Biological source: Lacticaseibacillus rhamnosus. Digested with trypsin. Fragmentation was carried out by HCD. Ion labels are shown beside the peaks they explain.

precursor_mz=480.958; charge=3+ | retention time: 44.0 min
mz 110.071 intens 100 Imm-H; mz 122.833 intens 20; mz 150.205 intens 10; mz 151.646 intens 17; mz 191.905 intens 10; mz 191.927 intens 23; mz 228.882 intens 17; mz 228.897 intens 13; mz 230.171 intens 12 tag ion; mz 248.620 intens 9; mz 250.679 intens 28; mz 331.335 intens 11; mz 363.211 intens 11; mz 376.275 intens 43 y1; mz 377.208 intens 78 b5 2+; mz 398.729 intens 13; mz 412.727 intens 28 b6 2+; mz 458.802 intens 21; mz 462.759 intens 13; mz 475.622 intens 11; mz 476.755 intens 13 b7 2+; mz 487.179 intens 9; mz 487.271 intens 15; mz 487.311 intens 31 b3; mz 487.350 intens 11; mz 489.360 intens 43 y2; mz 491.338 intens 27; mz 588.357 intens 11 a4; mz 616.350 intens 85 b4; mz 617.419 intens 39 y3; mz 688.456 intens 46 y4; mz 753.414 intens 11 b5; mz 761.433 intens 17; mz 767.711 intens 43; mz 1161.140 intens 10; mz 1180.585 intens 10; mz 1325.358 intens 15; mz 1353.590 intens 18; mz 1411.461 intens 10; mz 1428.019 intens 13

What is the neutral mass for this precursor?
Computed: 1439.852 Da. Method: (m/z − 1.00728) × 3.

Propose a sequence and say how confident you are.
[+229.1629]-SGIEHAQLK[+229.1629] [good]

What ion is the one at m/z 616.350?
The peak at m/z 616.350 is b4: the first 4 residues (SGIE), charge 1+.